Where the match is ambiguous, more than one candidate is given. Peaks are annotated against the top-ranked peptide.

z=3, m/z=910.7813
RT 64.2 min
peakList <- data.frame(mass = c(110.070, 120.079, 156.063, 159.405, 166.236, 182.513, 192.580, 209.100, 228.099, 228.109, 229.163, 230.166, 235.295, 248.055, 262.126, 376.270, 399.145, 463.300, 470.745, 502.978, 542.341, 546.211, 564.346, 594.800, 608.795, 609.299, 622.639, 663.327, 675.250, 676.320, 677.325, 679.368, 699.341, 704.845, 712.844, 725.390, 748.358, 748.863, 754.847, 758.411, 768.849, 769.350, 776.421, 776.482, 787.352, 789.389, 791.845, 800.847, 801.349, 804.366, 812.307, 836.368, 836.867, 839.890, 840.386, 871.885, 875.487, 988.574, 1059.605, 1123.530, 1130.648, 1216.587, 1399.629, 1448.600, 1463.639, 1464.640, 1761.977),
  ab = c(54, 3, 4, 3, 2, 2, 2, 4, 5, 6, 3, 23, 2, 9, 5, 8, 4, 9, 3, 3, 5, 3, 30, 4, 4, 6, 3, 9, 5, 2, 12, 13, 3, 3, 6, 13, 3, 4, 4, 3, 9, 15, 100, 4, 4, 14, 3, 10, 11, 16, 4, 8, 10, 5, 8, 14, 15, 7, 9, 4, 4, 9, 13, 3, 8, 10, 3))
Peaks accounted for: 776.421 y5, 110.070 immonium H, 564.346 y3, 230.166 whole tag, 875.487 y6, 789.389 b4, 871.885 b13^2, 1399.629 b10-64, 679.368 y4, 725.390 b4-64, 801.349 b11^2+i, 800.847 b11^2, 1464.640 b10+i, 836.867 b12^2+i, 1059.605 y8, 463.300 y2, 1463.639 b10, 836.368 b12^2, 376.270 y1, 988.574 y7, 675.250 internal-PGEDFE, 1123.530 b8-64, 209.100 internal-HA, 1130.648 y9, 399.145 internal-PGED, 120.079 immonium F, 546.211 internal-PGEDF, 758.411 y5-18, 791.845 b11-18^2
Candidate: (tmt)-M(ox)PSK(succ)PGEDFEHAALVPDTSK(tmt) (0.90)
PTMs: a TMT 6/10/11-plex tag on the N-terminus, oxidation on M1, succinylation on K4 and a TMT 6/10/11-plex tag on K20
Theoretical neutral mass: 2729.3624 Da
Precursor error: -14.8 ppm
Intensity explained: 67%
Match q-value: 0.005
Source protein: Microtubule-associated protein 2 (Map2, P20357)
Organism: Mus musculus
Residues the ladder does not order: M1-K4, P5-E10

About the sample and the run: The sample originates from Mus musculus. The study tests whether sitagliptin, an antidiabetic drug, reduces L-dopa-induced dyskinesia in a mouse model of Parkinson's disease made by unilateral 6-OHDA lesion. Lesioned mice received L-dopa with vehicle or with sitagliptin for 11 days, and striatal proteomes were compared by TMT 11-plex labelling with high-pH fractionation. Sample conditions: run type: fraction series; material: striatum; mixed conditions: vehicle + L-dopa and sitagliptin + L-dopa; fraction: fraction 05. The peptides come from proteins digested with trypsin. The instrument was Orbitrap Exploris 240, and the fragmentation method was HCD.